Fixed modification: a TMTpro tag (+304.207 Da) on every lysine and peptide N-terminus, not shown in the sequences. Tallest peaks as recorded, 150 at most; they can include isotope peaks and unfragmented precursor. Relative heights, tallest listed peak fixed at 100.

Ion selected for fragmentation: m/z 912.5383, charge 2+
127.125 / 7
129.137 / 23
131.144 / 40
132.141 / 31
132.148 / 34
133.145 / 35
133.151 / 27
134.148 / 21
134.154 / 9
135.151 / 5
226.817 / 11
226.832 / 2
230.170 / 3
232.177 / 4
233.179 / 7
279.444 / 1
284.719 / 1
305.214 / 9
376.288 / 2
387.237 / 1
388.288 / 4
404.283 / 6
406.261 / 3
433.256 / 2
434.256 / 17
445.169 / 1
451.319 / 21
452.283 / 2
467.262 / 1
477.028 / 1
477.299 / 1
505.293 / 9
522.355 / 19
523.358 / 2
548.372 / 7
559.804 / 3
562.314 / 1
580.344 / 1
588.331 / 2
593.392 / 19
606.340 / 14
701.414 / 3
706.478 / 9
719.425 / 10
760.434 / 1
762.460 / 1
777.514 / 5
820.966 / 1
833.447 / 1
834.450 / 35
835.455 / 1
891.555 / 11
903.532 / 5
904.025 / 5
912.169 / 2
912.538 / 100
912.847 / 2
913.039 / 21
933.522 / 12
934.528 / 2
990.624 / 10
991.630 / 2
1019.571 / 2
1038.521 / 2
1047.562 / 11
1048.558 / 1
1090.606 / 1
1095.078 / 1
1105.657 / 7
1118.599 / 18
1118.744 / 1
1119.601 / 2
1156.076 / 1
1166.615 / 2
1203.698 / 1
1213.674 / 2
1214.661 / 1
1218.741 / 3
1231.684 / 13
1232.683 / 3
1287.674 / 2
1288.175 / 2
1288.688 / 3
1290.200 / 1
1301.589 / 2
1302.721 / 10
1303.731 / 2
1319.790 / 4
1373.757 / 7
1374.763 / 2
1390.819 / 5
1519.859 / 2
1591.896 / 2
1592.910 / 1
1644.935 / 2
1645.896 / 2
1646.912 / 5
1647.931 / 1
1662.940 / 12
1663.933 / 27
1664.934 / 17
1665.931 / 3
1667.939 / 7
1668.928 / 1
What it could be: {"EATIDVNALAAK": "high, 99%"}
Elemental formula: C68[13C]14H140N16[15N]4O25
Mass error: -1.6 ppm
Share of listed intensity explained: 79%
Bonds covered: 11 of 11
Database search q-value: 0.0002
Explained peaks:
reporter: 127.125
reporter: 129.137
reporter: 131.144
reporter: 132.141
reporter: 132.148
reporter: 133.145
reporter: 133.151
reporter: 134.148
reporter: 134.154
reporter: 135.151
cleaved tag: 305.214
a1: 406.261
b1: 434.256
y1: 451.319
a2: 477.299
b2: 505.293
y2: 522.355
y2+i: 523.358
b3-H2O: 588.331
y3: 593.392
b3: 606.340
b4-H2O: 701.414
y4: 706.478
b4: 719.425
y5: 777.514
b5: 834.450
b5+i: 835.455
y6: 891.555
precursor-H2O²⁺: 903.532
precursor²⁺: 912.538
precursor²⁺+i: 913.039
b6: 933.522
b6+i: 934.528
y7: 990.624
y7+i: 991.630
a7: 1019.571
b7: 1047.562
b7+i: 1048.558
a8: 1090.606
y8: 1105.657
b8: 1118.599
b8+i: 1119.601
b9-H2O: 1213.674
b9-NH3: 1214.661
y9: 1218.741
b9: 1231.684
b9+i: 1232.683
b10: 1302.721
b10+i: 1303.731
y10: 1319.790
b11: 1373.757
b11+i: 1374.763
y11: 1390.819

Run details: Digest: trypsin. These spectra were measured on Orbitrap Fusion Lumos.